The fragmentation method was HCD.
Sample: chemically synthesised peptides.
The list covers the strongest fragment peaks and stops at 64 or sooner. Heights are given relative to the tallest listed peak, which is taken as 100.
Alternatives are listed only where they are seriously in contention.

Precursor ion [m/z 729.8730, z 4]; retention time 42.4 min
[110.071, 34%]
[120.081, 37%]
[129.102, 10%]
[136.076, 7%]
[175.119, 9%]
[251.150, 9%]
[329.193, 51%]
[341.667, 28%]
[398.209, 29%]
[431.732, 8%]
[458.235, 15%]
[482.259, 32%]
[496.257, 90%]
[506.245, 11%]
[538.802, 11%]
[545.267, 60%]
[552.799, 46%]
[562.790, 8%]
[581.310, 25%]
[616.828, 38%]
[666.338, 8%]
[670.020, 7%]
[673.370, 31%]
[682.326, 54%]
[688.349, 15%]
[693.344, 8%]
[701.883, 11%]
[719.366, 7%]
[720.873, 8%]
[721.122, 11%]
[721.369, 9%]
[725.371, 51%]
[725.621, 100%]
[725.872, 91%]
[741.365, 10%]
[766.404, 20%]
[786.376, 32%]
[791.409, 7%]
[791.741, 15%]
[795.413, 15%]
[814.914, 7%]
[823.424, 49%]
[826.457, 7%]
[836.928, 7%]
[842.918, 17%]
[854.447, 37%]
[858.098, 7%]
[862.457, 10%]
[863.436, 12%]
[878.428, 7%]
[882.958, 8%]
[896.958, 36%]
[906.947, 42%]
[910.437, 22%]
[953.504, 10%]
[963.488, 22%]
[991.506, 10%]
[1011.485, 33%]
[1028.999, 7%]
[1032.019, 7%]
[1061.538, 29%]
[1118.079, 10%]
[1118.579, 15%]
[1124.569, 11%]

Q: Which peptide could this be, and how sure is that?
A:
1) EAQRQQLHLGALGENFLTDLHSEPGR: 0.99

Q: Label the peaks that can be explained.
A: precursor-NH3^4 = 725.62, precursor-NH3^4+i = 725.87, b8^2 = 496.26, y5 = 545.27, y6 = 682.33, precursor-H2O^4 = 725.37, y3 = 329.19, b15^2 = 823.42, b9^2 = 552.80, y17^2 = 906.95, b11^2 = 616.83, Imm-F = 120.08, b7 = 854.45, b16^2 = 896.96, Imm-H = 110.07, y9 = 1011.49, y14^2 = 786.38, b12^2 = 673.37, y7^2 = 398.21, b19^2 = 1061.54, y6^2 = 341.67, b10^2 = 581.31, y18^2 = 963.49, y8 = 910.44, b14^2 = 766.40, y15^2 = 842.92, b21^3+i = 791.74, b20^2+i = 1118.58, y19^3 = 688.35, y4 = 458.24, y7 = 795.41, b23^3 = 863.44, y9^2 = 506.25, b13^2 = 701.88, y10 = 1124.57, b17^2 = 953.50, b8 = 991.51, b6 = 741.37, b20^2 = 1118.08, int LH = 251.15, y1 = 175.12, y12^2 = 693.34, y10^2 = 562.79, a7 = 826.46, b21^3 = 791.41, b15-NH3^2 = 814.91, y19^2 = 1032.02

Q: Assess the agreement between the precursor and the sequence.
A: Calculated m/z 729.8732 implies an error of -0.3 ppm.

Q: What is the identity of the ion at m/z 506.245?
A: The identity of the m/z 506.245 peak is y9^2: the last 9 residues (TDLHSEPGR), charge 2+.

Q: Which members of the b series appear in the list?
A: b6, b7, b8, b9, b10, b11, b12, b13, b14, b15, b16, b17, b19, b20, b21 and b23.